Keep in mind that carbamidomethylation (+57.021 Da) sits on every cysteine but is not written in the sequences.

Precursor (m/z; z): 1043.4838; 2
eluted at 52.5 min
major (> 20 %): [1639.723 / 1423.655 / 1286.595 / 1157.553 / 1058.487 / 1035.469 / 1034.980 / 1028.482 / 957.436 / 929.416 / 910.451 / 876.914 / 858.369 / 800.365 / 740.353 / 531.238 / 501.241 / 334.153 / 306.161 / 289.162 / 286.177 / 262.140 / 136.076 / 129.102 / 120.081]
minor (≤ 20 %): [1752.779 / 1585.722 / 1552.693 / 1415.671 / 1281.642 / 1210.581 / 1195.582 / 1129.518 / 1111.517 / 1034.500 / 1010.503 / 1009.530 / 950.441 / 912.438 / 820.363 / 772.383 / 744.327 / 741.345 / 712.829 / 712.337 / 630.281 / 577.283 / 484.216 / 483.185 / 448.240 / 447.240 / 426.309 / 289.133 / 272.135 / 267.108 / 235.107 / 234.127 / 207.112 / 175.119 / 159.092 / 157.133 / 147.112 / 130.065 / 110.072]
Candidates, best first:
1. WFLSEHEVTVNNEPDNR (confidence 0.99)
Mods: none | Mass error: -1.0 ppm | Bond coverage: 15 of 16 | Species: Bacillus amyloliquefaciens | Residues the ladder does not order: P14-D15
Assigned peaks: 175.119 -> y1, 289.162 -> y2, 501.241 -> y4, 630.281 -> y5, 744.327 -> y6, 858.369 -> y7, 957.436 -> y8, 1058.487 -> y9, 1157.553 -> y10, 1286.595 -> y11, 1423.655 -> y12, 712.337 -> y12²⁺, 1552.693 -> y13, 1639.723 -> y14, 820.363 -> y14²⁺, 876.914 -> y15²⁺, 950.441 -> y16²⁺, 334.153 -> b2, 447.240 -> b3, 800.365 -> b6, 929.416 -> b7, 1028.482 -> b8, 1129.518 -> b9, 1585.722 -> b13, 272.135 -> y2-NH3, 484.216 -> y4-NH3, 1111.517 -> b9-H2O, 1210.581 -> b10-H2O, 306.161 -> a2, 1034.980 -> parent-NH3²⁺, 267.108 -> int(EH), 483.185 -> int(SEHE), 110.072 -> imm H, 120.081 -> imm F, 159.092 -> imm W

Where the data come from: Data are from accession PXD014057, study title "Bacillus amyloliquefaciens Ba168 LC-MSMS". The biological material was derived from Bacillus amyloliquefaciens. Conditions of this sample: strain: Ba168 (CGMCC 6462); material: culture supernatant proteins; medium: inorganic nitrogen medium (glucose, ammonium sulfate); time: 72 h; extract: ammonium sulfate precipitate, tryptic digest. For digestion, trypsin was used. Acquisition was done on Q Exactive.